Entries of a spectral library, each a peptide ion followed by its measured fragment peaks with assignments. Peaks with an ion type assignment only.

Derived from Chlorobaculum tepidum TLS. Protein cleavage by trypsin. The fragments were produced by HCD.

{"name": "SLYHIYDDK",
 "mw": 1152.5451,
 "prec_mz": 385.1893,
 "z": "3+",
 "mass": [201.1232, 244.1292, 245.1132, 262.1396, 377.1667, 392.1805, 394.1241, 395.6898, 414.2133, 477.2214, 507.2087, 522.2185, 527.2935, 529.2401, 540.2296, 653.3130, 790.3732],
 "i": [130, 97, 110, 999, 308, 49, 77, 250, 458, 40, 48, 42, 290, 246, 444, 407, 80],
 "label": ["b2", "y2-H2O", "y2-NH3", "y2", "y3", "int. IYD", "int. YDD", "y6++", "int. LYH", "y7++", "int. IYDD", "y4-H2O", "int. LYHI", "int. HIYD", "y4", "y5", "y6"]}
Reliability: very high